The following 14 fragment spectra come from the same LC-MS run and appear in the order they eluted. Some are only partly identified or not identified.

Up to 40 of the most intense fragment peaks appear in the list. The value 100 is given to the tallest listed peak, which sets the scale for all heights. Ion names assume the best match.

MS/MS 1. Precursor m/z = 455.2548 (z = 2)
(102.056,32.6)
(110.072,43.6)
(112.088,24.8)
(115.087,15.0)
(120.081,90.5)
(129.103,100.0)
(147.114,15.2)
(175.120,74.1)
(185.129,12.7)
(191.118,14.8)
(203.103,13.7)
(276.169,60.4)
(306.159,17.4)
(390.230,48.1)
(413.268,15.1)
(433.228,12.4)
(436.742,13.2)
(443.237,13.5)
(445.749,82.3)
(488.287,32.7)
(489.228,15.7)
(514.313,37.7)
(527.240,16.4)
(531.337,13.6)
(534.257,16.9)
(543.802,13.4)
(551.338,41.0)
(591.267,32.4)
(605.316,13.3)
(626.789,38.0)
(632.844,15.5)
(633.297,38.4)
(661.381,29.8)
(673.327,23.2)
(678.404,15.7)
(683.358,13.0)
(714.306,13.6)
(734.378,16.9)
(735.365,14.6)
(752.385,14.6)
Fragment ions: no ion series assigned
Leading candidate: unidentified

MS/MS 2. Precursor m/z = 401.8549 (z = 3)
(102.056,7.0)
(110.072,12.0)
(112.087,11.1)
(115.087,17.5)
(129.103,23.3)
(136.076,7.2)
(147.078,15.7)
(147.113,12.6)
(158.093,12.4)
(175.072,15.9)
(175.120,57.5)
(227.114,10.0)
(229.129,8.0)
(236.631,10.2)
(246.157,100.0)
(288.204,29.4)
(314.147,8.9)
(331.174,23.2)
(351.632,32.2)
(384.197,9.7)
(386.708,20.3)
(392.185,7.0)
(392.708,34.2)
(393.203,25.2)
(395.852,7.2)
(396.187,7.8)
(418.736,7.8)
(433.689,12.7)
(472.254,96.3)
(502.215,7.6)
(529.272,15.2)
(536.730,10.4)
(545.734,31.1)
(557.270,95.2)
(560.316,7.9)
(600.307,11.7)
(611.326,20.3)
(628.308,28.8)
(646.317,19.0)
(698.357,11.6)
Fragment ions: no ion series assigned
Leading candidate: none found

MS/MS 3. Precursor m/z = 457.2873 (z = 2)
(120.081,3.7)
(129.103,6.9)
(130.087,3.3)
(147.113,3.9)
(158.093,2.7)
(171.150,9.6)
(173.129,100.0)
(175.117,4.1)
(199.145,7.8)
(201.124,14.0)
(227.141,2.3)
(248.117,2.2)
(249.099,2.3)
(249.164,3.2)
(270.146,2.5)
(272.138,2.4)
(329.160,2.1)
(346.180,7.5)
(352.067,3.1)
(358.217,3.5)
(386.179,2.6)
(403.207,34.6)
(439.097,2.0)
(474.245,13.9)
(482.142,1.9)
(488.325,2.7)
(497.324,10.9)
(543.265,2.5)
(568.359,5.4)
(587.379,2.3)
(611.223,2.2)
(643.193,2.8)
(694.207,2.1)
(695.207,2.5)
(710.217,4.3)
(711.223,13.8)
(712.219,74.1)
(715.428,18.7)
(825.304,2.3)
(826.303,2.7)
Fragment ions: no ion series assigned
Leading candidate: none found

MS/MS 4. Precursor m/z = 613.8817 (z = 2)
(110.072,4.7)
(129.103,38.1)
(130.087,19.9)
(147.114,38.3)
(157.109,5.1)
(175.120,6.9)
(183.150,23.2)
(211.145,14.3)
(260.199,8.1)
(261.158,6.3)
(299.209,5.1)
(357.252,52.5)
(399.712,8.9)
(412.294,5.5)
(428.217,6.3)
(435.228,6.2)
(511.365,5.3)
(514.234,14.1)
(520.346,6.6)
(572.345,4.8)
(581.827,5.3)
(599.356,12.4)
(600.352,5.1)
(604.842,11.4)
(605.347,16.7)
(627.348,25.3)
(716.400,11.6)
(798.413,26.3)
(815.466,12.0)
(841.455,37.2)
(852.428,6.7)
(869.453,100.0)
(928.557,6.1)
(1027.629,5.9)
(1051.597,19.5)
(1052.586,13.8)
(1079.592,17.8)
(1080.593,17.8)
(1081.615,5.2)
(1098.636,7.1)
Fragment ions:
  147.114 y1
  261.158 y2
  815.466 y7
  928.557 y8
  1027.629 y9
  299.209 b3
  412.294 b4
  129.103 y1-H2O
  130.087 y1-NH3
  627.348 y5-H2O
Leading candidate: AKVLGIK[Acetyl]DVNK (0.85)
Mods: acetylation on K7
Precursor error: +7.7 ppm
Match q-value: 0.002
Likely interfering peptide: RILEDNGAPIK (2+, m/z 613.35): y2 260.199, y3 357.252, y6 599.356, b7 798.413, b8 869.453, b10 1079.592

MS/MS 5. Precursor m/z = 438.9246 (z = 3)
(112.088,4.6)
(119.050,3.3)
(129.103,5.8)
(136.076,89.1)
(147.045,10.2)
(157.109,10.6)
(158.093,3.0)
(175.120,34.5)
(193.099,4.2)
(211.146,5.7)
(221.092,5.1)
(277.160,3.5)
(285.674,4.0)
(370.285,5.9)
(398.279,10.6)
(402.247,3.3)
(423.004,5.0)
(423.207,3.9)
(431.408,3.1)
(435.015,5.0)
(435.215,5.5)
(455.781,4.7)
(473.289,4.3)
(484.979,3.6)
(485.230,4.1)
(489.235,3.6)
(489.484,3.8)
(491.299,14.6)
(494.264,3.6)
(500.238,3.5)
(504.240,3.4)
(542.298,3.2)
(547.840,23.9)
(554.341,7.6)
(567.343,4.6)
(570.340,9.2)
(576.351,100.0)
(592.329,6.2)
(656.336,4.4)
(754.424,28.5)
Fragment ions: no ion series assigned
Leading candidate: unassigned

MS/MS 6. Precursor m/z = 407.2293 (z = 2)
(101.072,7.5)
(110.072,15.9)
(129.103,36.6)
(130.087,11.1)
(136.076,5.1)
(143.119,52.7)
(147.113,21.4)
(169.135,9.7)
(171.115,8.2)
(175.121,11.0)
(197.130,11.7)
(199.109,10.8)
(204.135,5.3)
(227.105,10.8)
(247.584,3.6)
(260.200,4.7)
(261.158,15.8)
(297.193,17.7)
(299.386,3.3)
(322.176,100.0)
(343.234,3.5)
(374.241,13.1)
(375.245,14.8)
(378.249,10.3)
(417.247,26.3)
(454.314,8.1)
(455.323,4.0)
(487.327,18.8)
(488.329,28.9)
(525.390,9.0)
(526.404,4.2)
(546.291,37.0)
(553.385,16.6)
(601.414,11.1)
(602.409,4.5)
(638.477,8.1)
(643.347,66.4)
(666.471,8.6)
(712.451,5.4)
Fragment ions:
  147.113 y1
  204.135 y2
  261.158 y3
  374.241 y4
  546.291 y6
  643.347 y7
  322.176 y7(2+)
  129.103 y1-H2O
  130.087 y1-NH3
  143.119 a1
  171.115 int. GL
Leading candidate: K[Acetyl]PDGLGGK (0.60); else [Acetyl]-KPDGLGGK (0.35)

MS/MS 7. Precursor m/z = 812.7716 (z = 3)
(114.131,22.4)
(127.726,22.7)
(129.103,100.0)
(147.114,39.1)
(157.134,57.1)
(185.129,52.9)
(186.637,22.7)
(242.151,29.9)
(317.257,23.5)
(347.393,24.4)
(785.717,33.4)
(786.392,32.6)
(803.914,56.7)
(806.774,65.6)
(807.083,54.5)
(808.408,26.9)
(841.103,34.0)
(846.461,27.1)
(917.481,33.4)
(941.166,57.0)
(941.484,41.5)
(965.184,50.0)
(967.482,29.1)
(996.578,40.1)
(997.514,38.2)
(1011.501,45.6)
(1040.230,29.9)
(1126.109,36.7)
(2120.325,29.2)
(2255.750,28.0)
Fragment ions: no ion series assigned
Leading candidate: unidentified

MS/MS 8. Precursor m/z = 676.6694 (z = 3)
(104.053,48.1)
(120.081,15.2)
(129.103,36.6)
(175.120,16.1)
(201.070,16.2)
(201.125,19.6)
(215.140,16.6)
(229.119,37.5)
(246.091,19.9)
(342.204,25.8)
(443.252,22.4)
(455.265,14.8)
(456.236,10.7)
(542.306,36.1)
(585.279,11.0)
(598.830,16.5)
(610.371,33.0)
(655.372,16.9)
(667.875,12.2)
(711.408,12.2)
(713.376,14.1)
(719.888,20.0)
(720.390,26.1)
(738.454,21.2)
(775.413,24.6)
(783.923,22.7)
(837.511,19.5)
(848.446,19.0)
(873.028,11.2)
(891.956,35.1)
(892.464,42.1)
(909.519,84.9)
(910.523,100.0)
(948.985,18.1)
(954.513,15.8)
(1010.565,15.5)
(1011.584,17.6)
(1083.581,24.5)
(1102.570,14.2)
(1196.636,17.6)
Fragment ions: no ion series assigned
Leading candidate: no reliable match
Some peaks fit a peptide that may have been co-isolated: DLLTPTTPPAGIR (2+, m/z 676.39): y1 175.120, b2 229.119, b3 342.204, b4 443.252, y6 610.371, y9 909.519, y10 1010.565

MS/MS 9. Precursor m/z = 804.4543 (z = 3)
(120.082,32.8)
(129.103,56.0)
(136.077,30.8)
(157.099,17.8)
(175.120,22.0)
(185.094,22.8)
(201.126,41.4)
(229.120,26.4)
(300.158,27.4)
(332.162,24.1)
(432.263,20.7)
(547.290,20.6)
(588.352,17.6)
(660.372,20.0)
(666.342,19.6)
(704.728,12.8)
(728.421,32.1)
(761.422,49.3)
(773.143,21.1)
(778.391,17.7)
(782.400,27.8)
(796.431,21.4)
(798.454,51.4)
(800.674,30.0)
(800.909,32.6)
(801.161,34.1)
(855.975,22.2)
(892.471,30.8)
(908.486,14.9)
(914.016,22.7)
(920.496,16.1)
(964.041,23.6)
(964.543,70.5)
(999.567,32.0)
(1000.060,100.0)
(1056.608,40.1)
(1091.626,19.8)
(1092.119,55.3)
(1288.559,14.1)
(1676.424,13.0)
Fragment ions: no ion series assigned
Leading candidate: not identified

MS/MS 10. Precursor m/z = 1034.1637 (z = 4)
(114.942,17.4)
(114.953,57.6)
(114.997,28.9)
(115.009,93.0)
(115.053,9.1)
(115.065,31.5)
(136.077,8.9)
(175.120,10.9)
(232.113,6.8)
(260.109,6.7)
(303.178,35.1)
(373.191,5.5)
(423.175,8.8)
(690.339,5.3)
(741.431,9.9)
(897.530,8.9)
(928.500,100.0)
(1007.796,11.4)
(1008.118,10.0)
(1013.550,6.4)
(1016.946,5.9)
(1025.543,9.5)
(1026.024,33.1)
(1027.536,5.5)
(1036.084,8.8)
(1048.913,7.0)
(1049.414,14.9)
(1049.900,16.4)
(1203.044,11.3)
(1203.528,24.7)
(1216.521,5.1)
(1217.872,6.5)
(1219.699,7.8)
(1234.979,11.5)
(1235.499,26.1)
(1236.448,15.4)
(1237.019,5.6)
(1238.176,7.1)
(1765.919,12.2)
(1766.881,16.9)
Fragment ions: no ion series assigned
Leading candidate: unidentified

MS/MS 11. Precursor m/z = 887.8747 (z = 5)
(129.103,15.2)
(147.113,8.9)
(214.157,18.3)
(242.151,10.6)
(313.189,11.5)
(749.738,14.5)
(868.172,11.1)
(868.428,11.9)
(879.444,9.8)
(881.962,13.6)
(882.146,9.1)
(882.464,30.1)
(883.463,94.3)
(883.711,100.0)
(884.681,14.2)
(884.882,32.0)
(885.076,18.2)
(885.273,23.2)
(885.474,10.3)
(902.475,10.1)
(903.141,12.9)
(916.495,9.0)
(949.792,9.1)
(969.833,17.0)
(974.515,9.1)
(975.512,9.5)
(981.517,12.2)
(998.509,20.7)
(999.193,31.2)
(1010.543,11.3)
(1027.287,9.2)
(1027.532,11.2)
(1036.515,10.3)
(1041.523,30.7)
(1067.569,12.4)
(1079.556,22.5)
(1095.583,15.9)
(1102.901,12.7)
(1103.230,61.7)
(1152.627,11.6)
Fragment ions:
  147.113 y1
  881.962 y16(2+)
  974.515 y18(2+)
  981.517 b17(2+)
  129.103 y1-H2O
Leading candidate: YGLAK[Acetyl]PTPANLRNYQTMLDLNAGKGPVYMRTEEAIANLAK (0.55)

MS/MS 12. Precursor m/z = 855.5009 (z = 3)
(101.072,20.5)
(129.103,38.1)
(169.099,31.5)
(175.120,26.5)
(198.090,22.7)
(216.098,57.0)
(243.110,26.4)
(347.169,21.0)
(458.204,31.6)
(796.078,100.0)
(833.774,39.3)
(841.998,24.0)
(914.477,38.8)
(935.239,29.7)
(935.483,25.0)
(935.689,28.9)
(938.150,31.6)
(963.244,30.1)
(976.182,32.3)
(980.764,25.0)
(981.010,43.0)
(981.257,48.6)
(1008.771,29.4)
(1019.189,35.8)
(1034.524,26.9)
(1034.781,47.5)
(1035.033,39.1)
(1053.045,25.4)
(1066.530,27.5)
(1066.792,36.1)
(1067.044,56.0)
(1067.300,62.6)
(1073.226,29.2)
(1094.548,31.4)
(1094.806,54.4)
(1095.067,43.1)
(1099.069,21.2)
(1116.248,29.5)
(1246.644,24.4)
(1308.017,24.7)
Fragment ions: no ion series assigned
Leading candidate: no reliable match

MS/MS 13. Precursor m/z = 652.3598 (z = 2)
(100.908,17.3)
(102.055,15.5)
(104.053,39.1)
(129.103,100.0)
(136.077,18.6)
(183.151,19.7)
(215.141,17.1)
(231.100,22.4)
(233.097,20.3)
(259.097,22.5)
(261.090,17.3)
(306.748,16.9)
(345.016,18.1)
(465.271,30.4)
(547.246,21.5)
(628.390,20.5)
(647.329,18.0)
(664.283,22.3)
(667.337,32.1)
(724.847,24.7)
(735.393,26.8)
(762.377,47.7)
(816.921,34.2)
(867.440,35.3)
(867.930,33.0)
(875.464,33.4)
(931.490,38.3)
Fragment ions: no ion series assigned
Leading candidate: none found

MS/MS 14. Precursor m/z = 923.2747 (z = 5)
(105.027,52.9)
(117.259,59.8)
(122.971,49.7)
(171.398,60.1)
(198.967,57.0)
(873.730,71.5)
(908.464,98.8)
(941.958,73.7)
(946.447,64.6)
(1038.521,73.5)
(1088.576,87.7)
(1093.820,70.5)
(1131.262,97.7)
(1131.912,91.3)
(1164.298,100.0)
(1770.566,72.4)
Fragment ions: no ion series assigned
Leading candidate: none found

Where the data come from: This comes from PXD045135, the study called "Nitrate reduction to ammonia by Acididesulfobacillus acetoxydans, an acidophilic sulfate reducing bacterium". Species sampled: Acididesulfobacillus acetoxydans. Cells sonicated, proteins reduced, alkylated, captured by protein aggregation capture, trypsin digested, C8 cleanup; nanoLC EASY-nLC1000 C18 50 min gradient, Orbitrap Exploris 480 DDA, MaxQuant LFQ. The sample: strain: DSM 29876; material: cells; medium: anoxic basal medium with glycerol and yeast extract; time: mid-exponential phase; treatment: sulfate as electron acceptor (20 mM sulfate). Enzyme used for proteolysis: trypsin. Spectra from Orbitrap Exploris 480, fragmentation method HCD.